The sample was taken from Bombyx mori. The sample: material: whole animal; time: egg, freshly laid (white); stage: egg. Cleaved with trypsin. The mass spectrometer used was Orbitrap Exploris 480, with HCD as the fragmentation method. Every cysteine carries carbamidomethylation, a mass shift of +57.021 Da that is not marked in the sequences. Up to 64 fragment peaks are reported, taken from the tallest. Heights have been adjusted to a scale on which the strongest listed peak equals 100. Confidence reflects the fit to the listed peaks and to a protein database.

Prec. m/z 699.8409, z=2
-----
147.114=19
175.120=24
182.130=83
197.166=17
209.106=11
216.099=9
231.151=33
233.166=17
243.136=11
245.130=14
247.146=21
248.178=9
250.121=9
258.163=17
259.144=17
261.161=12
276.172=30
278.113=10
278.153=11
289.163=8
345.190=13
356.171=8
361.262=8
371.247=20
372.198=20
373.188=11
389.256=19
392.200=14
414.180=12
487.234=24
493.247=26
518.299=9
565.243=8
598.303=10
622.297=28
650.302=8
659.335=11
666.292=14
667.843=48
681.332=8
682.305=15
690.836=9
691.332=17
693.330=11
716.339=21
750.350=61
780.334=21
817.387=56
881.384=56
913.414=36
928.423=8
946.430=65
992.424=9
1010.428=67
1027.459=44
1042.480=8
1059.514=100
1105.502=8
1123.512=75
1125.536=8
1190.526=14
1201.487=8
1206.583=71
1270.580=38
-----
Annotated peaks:
ion	m/z
y1	175.120
a2	248.178
b2-H2O	258.163
b2-NH3	259.144
b2	276.172
y2	289.163
a3	361.262
b3-H2O	371.247
y3-CH4SO	372.198
b3	389.256
b4	518.299
y4	565.243
y5	666.292
parent-CH4SO^2	667.843
parent-H2O^2	690.836
parent-NH3^2	691.332
y6-CH4SO	716.339
y6	780.334
y7-CH4SO	817.387
y7	881.384
y8-CH4SO	946.430
y8-H2O	992.424
y8	1010.428
y9-CH4SO	1059.514
y9-H2O	1105.502
y9	1123.512
y10-CH4SO	1206.583
y10	1270.580
Best match: KFLETNTEM(+15.99)NR
Assignment confidence: secure, 99%
Formula: C58H95N17O21S | Calculated monoisotopic mass: 1397.6609 Da | Mass error: +4.5 ppm | Matched intensity: 57% | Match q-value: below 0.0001 | Organism: Bombyx mori